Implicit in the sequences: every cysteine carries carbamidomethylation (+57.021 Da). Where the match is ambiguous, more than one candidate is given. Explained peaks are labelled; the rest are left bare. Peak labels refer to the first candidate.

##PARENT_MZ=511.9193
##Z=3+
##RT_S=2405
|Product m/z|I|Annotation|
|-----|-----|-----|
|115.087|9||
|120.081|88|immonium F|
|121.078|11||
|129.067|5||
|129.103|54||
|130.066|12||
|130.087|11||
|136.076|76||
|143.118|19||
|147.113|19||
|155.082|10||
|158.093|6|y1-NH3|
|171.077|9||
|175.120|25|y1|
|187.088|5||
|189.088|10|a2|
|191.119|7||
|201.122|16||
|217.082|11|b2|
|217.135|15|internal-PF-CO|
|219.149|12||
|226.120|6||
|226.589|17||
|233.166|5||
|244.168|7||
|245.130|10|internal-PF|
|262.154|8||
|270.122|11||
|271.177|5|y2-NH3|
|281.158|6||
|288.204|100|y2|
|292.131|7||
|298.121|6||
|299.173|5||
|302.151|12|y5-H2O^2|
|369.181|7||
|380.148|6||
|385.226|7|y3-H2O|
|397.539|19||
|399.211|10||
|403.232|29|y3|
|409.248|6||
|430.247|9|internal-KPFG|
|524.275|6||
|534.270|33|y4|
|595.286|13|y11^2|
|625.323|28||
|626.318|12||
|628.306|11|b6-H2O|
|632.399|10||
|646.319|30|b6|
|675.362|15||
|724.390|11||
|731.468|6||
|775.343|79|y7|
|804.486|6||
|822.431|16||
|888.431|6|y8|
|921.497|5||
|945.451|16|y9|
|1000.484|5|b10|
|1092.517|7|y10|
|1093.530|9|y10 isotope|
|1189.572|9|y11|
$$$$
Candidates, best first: {"TDKPFGIN(-nh3)GSMDLR": "70%"}

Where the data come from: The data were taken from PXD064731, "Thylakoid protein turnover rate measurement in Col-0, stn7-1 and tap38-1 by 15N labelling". The sample was sourced from Arabidopsis thaliana. Sample conditions: strain: Col-0; genotype: wild type; treatment: 15N metabolic labelling. Digest: trypsin. The peptide ions were fragmented by HCD; the mass spectrometer was Orbitrap Exploris 240.